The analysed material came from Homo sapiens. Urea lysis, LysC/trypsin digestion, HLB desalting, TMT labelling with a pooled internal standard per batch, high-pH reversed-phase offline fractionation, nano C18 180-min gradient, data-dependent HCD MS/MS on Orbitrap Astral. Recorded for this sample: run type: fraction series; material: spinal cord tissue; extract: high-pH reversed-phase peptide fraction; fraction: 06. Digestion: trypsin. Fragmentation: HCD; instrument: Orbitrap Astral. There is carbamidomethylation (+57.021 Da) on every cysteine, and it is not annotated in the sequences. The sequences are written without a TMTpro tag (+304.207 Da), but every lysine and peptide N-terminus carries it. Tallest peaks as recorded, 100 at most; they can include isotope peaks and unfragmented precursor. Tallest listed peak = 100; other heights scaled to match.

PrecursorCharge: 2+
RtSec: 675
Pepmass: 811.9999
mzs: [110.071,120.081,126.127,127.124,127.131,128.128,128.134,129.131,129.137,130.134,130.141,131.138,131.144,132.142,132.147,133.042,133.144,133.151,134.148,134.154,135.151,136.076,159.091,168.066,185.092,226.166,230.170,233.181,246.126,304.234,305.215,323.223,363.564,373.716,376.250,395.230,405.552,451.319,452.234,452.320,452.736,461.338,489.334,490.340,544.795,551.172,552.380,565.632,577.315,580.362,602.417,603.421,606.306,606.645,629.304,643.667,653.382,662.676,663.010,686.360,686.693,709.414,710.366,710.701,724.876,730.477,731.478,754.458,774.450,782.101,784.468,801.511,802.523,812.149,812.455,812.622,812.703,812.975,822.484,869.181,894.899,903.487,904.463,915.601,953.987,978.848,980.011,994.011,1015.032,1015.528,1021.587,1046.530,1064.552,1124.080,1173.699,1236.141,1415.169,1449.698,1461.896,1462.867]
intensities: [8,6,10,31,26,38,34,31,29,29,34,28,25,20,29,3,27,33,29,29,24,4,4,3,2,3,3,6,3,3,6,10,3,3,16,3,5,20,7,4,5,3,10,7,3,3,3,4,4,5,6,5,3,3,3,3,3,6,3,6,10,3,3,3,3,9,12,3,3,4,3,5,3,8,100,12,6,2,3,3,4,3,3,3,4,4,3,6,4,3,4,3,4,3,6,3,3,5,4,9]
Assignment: ALLQALEEK
Match confidence: 99%
Mods: only the fixed ones
Formula: C61[13C]14H129N13[15N]4O21
Precursor error: -2.9 ppm
Backbone bonds with an ion: 8 of 8
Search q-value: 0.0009
Protein's organism: Homo sapiens
Measured neutral mass: 1621.985 Da
Order not fixed by the main ion series: none
Peak labels: 128.13 reporter, 128.13 reporter, 130.14 reporter, 133.15 reporter, 129.13 reporter, 127.12 reporter, 134.15 reporter, 130.13 reporter, 129.14 reporter, 132.15 reporter, 134.15 reporter, 131.14 reporter, 133.14 reporter, 127.13 reporter, 131.14 reporter, 135.15 reporter, 132.14 reporter, 451.32 y1, 376.25 b1, 126.13 reporter, 489.33 b2, 730.48 b4, 602.42 b3, 305.22 intact tag, 801.51 b5, 580.36 y2, 603.42 b3 M+1, 1021.59 y6, 452.32 y1 M+1, 709.41 y3, 461.34 a2, 822.48 y4